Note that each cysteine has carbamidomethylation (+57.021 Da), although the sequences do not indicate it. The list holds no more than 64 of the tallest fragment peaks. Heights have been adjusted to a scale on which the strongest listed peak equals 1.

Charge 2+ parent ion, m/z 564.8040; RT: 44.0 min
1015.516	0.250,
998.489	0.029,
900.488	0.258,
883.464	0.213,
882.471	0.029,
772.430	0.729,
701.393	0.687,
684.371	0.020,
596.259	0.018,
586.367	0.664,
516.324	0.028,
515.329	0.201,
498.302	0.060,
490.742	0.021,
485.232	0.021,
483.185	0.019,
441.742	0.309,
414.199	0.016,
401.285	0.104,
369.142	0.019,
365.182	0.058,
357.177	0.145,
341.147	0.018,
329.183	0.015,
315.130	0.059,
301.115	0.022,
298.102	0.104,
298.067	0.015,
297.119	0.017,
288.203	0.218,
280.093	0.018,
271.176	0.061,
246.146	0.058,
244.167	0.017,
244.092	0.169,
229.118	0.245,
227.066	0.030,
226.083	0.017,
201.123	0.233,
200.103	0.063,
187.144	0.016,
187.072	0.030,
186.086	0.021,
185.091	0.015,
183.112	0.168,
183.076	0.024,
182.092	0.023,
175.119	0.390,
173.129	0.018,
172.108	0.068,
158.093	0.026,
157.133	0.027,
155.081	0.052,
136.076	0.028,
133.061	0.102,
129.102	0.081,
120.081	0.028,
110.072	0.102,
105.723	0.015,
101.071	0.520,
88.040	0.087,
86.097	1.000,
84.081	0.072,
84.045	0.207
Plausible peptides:
#1 LDQADANIIR (prob. 70%)
#2 IDQADANIIR (prob. 25%)
Mass alone cannot separate the I and L versions.
Neutral mass: 1127.593 Da
Identified fragments (best match): 84.045 -> Imm-Q-NH3, 86.097 -> Imm-L/I, 88.040 -> Imm-D, 101.071 -> Imm-Q, 158.093 -> y1-NH3+, 172.108 -> internal QA-CO, 175.119 -> y1+, 186.086 -> internal AN, 187.072 -> internal AD, 200.103 -> internal QA, 201.123 -> a2+, 229.118 -> b2+, 244.092 -> internal DQ, 271.176 -> y2-NH3+, 288.203 -> y2+, 301.115 -> internal DAN, 315.130 -> internal DQA, 329.183 -> a3+, 357.177 -> b3+, 401.285 -> y3+, 414.199 -> internal DANI, 441.742 -> y8-H2O++, 498.302 -> y4-NH3+, 515.329 -> y4+, 586.367 -> y5+, 684.371 -> y6-NH3+, 701.393 -> y6+, 772.430 -> y7+, 882.471 -> y8-H2O+, 883.464 -> y8-NH3+, 900.488 -> y8+, 998.489 -> y9-NH3+, 1015.516 -> y9+

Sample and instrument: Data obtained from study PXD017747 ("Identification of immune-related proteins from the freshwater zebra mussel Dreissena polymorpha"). Species sampled: Dreissena polymorpha. The enzyme used for digestion was trypsin. Instrument = Q Exactive HF.